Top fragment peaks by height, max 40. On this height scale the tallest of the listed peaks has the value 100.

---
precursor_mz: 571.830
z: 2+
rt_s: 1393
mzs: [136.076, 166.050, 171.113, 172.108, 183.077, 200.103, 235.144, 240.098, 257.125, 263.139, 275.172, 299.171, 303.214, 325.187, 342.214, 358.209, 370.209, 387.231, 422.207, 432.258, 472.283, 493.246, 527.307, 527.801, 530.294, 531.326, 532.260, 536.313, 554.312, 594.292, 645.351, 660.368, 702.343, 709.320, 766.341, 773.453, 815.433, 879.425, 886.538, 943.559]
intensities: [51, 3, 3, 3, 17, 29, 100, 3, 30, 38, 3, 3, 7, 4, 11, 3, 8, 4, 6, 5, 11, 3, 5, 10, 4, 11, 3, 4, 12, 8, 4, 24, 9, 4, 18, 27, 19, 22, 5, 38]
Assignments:
303.21,y(2) +RK
432.26,y(3) +E
531.33,y(4) +V
660.37,y(5) +E
773.45,y(6) +I
387.23,y(6)²⁺
886.54,y(7) +L
943.56,y(8) +G
472.28,y(8)²⁺
536.31,y(9)²⁺ +Q
200.10,b(2) +AQ
257.13,b(3) +G
370.21,b(4) +L
527.31,y(9)-H2O²⁺
527.80,y(9)-NH3²⁺
183.08,b(2)-NH3
240.10,b(3)-NH3
172.11,a(2)
342.21,a(4)
171.11,GL internal
299.17,QGL internal
First choice: AQGLIEVERK (99%)
Bond coverage: 8 of 9
Residues the ladder does not order: R9-K10

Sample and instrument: The sample: run type: standard. Fragment ions were generated by HCD. Material: synthetic peptides.